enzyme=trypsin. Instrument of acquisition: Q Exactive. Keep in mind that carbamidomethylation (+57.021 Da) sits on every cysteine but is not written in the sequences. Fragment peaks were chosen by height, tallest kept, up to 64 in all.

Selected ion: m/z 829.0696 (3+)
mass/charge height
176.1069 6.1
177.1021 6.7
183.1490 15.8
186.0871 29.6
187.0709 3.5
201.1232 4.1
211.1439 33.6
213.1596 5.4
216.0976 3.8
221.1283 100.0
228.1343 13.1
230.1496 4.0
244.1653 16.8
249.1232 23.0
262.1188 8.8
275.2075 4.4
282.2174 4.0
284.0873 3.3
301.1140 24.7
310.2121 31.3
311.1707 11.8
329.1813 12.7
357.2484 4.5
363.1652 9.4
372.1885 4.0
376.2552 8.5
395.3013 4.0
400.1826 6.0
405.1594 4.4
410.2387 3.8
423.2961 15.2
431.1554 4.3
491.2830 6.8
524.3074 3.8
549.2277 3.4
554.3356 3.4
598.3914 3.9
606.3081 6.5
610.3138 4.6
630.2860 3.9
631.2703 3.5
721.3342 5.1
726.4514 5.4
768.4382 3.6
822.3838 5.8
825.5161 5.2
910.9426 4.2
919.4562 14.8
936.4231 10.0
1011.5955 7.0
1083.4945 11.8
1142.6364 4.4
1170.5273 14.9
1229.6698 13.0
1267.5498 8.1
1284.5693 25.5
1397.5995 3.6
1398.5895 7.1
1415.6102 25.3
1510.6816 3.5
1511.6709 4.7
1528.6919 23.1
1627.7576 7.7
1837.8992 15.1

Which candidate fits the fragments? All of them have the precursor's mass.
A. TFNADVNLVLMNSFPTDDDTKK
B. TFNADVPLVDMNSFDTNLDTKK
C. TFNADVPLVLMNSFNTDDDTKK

Choose C, TFNADVPLVLMNSFNTDDDTKK.

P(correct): 0.99
Fragment annotation:
PL-CO internal: 183.1490
NA internal: 186.0871
AD internal: 187.0709
PL internal: 211.1439
LV internal: 213.1596
NT internal: 216.0976
a2: 221.1283
TK internal: 230.1496
b2: 249.1232
FN internal: 262.1188
y2: 275.2075
NAD internal: 301.1140
VPL internal: 310.2121
b3: 363.1652
y3: 376.2552
NADV internal: 400.1826
PLVL internal: 423.2961
y4: 491.2830
b5: 549.2277
PLVLM internal: 554.3356
y5: 606.3081
b6-H2O: 630.2860
b6-NH3: 631.2703
y6: 721.3342
y7: 822.3838
y16-NH3(2+): 910.9426
y16(2+): 919.4562
y8: 936.4231
y9: 1083.4945
y10: 1170.5273
y11-NH3: 1267.5498
y11: 1284.5693
y12-H2O: 1397.5995
y12-NH3: 1398.5895
y12: 1415.6102
y13-H2O: 1510.6816
y13-NH3: 1511.6709
y13: 1528.6919
y14: 1627.7576
y16: 1837.8992